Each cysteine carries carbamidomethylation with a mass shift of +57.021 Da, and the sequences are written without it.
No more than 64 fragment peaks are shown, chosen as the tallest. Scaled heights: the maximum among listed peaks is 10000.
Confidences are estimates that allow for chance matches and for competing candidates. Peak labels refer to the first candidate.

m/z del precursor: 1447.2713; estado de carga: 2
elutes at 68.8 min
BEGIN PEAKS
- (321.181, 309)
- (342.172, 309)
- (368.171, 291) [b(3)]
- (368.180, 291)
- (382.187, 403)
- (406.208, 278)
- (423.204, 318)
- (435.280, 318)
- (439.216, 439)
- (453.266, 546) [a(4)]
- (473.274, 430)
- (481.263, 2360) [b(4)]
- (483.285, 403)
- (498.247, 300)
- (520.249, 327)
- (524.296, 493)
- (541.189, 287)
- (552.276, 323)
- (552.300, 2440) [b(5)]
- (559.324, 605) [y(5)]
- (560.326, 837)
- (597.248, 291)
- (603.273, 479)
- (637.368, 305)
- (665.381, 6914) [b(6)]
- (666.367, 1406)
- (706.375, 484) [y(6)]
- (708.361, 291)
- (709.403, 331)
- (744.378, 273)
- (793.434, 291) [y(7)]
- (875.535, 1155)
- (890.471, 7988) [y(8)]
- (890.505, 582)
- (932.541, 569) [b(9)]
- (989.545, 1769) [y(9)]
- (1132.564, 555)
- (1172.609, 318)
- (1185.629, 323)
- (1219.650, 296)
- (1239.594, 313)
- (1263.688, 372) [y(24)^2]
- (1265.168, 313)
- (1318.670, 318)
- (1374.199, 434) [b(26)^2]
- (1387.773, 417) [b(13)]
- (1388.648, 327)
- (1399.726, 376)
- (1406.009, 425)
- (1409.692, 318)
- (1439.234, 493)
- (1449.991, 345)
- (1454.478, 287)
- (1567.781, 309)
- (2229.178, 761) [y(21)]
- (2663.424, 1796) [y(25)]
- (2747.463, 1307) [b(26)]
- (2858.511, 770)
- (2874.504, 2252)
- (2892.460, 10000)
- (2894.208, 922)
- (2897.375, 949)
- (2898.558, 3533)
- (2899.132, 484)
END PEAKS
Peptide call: VMHIALPIGNDLLMASDIVPSFGQNLK
Match confidence: secure, 99%
Alternative assignments: nothing close
Elemental formula: C130H213N33O37S2
Calculated mass: 2892.5242 Da
Intensity explained: 45%
Species: Chryseobacterium nematophagum
Order taken from the database: V1-M2, P7-G9, N10-L13, M14-I18, G23-L26

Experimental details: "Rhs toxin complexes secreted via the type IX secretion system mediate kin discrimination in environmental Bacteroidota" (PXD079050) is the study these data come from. Sample species: Chryseobacterium nematophagum. Sample details: material: culture supernatant (secreted proteins); time: overnight culture; extract: TCA precipitation. For digestion, trypsin was used. These spectra were measured on timsTOF HT.